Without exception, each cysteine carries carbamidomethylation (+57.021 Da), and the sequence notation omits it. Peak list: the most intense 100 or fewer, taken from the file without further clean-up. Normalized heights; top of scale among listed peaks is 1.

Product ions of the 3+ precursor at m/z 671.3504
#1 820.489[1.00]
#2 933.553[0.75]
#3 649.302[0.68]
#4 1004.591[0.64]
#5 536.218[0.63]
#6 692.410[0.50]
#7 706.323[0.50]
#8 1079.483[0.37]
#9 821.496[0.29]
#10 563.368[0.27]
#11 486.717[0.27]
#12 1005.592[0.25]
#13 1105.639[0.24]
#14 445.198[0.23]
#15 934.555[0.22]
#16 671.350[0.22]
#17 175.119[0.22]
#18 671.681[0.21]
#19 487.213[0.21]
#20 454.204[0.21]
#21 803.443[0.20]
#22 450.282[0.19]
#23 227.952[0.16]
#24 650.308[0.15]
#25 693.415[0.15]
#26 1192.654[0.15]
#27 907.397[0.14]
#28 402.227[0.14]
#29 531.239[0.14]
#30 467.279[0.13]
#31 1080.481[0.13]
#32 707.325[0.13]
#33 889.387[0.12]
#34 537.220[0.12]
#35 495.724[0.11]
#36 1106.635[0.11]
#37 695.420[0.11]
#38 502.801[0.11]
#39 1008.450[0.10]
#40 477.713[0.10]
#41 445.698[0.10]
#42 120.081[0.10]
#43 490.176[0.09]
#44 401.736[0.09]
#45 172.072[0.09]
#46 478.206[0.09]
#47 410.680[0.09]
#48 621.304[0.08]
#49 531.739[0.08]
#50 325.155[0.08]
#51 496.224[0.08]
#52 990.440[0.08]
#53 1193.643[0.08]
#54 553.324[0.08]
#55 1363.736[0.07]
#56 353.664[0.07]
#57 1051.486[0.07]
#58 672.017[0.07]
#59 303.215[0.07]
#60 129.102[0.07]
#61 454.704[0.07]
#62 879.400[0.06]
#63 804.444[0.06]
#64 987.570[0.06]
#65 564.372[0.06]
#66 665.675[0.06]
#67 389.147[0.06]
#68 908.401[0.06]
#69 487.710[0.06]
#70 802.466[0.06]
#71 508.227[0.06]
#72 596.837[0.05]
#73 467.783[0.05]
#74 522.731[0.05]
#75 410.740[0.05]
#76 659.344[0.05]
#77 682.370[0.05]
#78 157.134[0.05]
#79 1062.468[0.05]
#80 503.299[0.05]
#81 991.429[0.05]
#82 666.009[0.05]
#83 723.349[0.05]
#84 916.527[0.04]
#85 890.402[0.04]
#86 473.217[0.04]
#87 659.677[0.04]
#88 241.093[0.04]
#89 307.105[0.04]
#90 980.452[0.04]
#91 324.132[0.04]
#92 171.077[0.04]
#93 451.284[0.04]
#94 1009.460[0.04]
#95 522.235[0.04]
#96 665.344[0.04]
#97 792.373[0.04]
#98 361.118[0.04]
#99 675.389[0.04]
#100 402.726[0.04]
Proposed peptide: QLEPEFYTALQFEVGLK
Confidence: 70%
Fragment matches: 120.081 [immonium F], 129.102 [y1-H2O], 401.736 [y7-H2O++], 402.227 [y7-NH3++], 402.726 [y7-NH3++ isotope], 410.740 [y7++], 467.279 [y8++], 467.783 [y8++ isotope], 502.801 [y9++], 503.299 [y9++ isotope], 553.324 [y10++], 665.344 [p-H2O+++], 665.675 [p-NH3+++], 666.009 [p-NH3+++ isotope], 675.389 [y6-NH3], 692.410 [y6], 693.415 [y6 isotope], 802.466 [y7-H2O], 803.443 [y7-NH3], 804.444 [y7-NH3 isotope], 890.402 [b7-NH3], 916.527 [y8-NH3], 933.553 [y8], 934.555 [y8 isotope], 987.570 [y9-NH3], 991.429 [b8-NH3], 1004.591 [y9], 1005.592 [y9 isotope], 1062.468 [b9-NH3], 1105.639 [y10], 1106.635 [y10 isotope]

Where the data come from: Organisms in this study: Mus musculus and Heterocephalus glaber. Sample details: extract: in-gel tryptic digest. The digestion used trypsin. Instrument and fragmentation method: Orbitrap Exploris 480, HCD.